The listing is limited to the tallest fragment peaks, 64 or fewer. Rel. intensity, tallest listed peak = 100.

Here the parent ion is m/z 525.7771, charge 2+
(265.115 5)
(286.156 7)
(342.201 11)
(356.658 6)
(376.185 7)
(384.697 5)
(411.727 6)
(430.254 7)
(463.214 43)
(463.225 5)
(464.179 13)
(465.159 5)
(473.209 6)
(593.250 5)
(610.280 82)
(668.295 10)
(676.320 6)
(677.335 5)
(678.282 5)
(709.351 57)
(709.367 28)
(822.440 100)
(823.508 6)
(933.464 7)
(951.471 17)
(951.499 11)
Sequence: VEIVFSNDK (confidence 0.99)
Mods: none
Molecular formula: C47H75N11O16
Precursor error: +0.3 ppm
Share of listed intensity explained: 75%
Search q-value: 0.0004
Observed mass: 1049.540 Da
Order not fixed by the main ion series: N7-K9
Ion assignments:
* 342.201 = b3+
* 376.185 = y3+
* 411.727 = y7++
* 463.214 = y4+
* 464.179 = internal-FSND
* 593.250 = y5-NH3+
* 610.280 = y5+
* 709.351 = y6+
* 822.440 = y7+
* 933.464 = y8-H2O+
* 951.471 = y8+

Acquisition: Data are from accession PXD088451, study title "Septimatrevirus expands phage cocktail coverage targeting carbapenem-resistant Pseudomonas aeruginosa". Digest: trypsin. The instrument in this experiment was timsTOF HT.